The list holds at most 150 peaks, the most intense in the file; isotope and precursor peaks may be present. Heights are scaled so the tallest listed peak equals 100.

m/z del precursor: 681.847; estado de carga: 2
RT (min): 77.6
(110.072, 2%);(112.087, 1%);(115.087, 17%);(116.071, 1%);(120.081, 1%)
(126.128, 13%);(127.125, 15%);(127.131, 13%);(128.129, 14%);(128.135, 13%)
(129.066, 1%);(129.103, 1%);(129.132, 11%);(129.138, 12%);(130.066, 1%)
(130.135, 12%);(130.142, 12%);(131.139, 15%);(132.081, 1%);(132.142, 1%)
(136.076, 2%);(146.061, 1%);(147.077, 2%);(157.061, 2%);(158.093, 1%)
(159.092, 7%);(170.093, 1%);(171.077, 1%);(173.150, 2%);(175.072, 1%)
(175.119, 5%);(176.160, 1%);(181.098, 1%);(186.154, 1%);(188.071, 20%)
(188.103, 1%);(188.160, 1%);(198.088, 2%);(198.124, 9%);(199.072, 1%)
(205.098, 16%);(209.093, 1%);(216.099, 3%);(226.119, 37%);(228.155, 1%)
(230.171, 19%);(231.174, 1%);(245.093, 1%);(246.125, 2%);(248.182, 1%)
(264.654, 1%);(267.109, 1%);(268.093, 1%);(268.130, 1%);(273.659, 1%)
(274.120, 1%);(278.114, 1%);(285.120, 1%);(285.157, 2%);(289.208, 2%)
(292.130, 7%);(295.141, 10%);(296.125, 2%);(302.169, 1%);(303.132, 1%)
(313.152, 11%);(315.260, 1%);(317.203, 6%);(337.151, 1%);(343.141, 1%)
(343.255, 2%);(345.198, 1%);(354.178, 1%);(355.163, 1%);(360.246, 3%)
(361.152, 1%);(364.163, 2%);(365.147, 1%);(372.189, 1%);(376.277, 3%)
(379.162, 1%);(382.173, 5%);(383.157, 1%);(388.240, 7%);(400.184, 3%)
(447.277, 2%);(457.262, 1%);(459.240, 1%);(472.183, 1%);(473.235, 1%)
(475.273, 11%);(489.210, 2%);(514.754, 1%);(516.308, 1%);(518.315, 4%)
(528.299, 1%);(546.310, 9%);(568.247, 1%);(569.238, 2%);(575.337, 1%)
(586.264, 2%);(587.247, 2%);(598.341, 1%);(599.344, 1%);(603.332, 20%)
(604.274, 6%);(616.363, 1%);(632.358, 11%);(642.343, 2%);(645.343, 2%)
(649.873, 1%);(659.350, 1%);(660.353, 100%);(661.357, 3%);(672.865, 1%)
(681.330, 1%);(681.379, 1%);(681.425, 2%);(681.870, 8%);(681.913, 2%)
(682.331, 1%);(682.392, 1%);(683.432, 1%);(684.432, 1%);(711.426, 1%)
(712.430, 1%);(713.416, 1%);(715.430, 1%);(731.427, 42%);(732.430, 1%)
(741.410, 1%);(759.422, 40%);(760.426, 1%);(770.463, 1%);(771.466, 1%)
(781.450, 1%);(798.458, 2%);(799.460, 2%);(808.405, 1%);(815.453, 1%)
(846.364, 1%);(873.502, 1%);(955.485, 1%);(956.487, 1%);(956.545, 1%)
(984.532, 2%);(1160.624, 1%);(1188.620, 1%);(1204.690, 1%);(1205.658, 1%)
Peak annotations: 205.098 = y1; 292.130 = y2; 379.162 = y3; 604.274 = y5; 317.203 = b1; 388.240 = b2; 475.273 = b3; 546.310 = b4; 603.332 = b5; 660.353 = b6; 759.422 = b7; 984.532 = b9; 274.120 = y2-18; 361.152 = y3-18; 489.210 = y4-18; 586.264 = y5-18; 587.247 = y5-17; 457.262 = b3-18; 528.299 = b4-18; 642.343 = b6-18; 741.410 = b7-18; 289.208 = a1; 360.246 = a2; 447.277 = a3; 518.315 = a4; 575.337 = a5; 632.358 = a6; 731.427 = a7; 956.545 = a9; 129.066 = int AG; 147.077 = int SS-28; 157.061 = int SS-18; 175.072 = int SS; 188.103 = int QS-28; 198.088 = int QS-18; 198.124 = int PQ-28; 216.099 = int QS; 226.119 = int PQ; 285.120 = int QSS-18; 285.157 = int AGGV; 295.141 = int PQS-18; 303.132 = int QSS; 313.152 = int PQS; 400.184 = int PQSS; 159.092 = imm. W; 230.171 = intact tag; 126.128 = reporter; 127.125 = reporter; 127.131 = reporter; 128.129 = reporter; 128.135 = reporter; 129.132 = reporter; 129.138 = reporter; 130.135 = reporter; 130.142 = reporter; 131.139 = reporter; 132.142 = reporter isotope; 231.174 = intact tag isotope; 661.357 = b6 isotope; 732.430 = a7 isotope; 760.426 = b7 isotope
Putative peptide: (tmt)-SASAGGVPQSSW (very high)
Molecular formula: C56[13C]4H92N15[15N]O20 | Calculated monoisotopic mass: 1361.6778 Da | Backbone bonds with an ion: 10 of 11 | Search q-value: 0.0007 | From protein: Citrate/oxoglutarate carrier protein (YHM2, Q04013) | Protein positions: 145-156 | Neutral mass: 1361.679 Da | Specificity: one end was not made by the enzyme

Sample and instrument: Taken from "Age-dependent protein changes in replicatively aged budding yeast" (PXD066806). The sample material stems from Saccharomyces cerevisiae. Experimental condition: strain: BY4743 (diploid); material: isolated nuclei. Digestion protease: trypsin. The measurements were made on Q Exactive.